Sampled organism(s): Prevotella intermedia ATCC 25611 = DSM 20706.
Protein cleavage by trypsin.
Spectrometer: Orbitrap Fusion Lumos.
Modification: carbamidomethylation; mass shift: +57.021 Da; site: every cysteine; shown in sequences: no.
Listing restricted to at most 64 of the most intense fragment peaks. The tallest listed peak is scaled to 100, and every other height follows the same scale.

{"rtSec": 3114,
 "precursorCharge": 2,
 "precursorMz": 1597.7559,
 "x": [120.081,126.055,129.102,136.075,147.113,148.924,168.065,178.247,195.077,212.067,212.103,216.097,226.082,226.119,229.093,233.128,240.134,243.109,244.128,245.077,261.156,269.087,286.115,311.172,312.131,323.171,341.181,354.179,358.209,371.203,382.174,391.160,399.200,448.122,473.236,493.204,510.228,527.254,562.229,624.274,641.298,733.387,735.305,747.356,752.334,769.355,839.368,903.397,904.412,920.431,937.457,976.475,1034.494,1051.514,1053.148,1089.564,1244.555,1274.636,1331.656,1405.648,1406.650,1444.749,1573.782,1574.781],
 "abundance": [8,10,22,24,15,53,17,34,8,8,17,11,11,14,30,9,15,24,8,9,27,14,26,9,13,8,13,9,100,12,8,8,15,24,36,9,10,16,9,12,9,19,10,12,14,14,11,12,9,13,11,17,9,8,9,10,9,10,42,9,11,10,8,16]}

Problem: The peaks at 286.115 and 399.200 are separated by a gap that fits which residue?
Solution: The residue matching the gap of 113.085 is leucine or isoleucine (L/I), residue mass 113.084.

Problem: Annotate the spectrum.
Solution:
| m/z | ion |
|---|---|
| 147.113 | y1 +K |
| 261.156 | y2 +N |
| 358.209 | y3 +P |
| 473.236 | y4 +D |
| 733.387 | y6 +FL |
| 976.475 | y8 +NE |
| 1089.564 | y9 +L |
| 1274.636 | y11 +GQ |
| 1331.656 | y12 +G |
| 1444.749 | y13 +L |
| 1573.782 | y14 +E |
| 229.093 | b2 +NN |
| 286.115 | b3 +G |
| 399.200 | b4 +L |
| 527.254 | b5 +Q |
| 641.298 | b6 +N |
| 769.355 | b7 +Q |
| 129.102 | y1-H2O |
| 244.128 | y2-NH3 |
| 341.181 | y3-NH3 |
| 212.067 | b2-NH3 |
| 269.087 | b3-NH3 |
| 382.174 | b4-NH3 |
| 510.228 | b5-NH3 |
| 624.274 | b6-NH3 |
| 752.334 | b7-NH3 |
| 839.368 | b8-NH3 |
| 937.457 | b9-H2O |
| 1051.514 | b10-NH3 |
| 371.203 | a4 |
| 212.103 | internal-PN |
| 216.097 | internal-QS |
| 243.109 | internal-QN |
| 245.077 | internal-DE |
| 391.160 | internal-NEF |
| 120.081 | imm F |
| 136.075 | imm Y |

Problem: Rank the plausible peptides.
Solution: {"NNGLQNQSVLYQM(ox)DELGGQLNEFLDPNK": "almost certain"}

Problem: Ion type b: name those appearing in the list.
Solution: b2, b3, b4, b5, b6 and b7.

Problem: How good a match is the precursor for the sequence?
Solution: Expected m/z 1597.7566; deviation -0.4 ppm.

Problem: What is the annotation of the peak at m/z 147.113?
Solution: The m/z 147.113 peak is y1, meaning the last residue (K), charge 1+.

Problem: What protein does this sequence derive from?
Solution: prolyl oligopeptidase (D2S45_03115, A0A3R8HQD1), residues 108 to 135 (other genes whose proteins hold it: 13).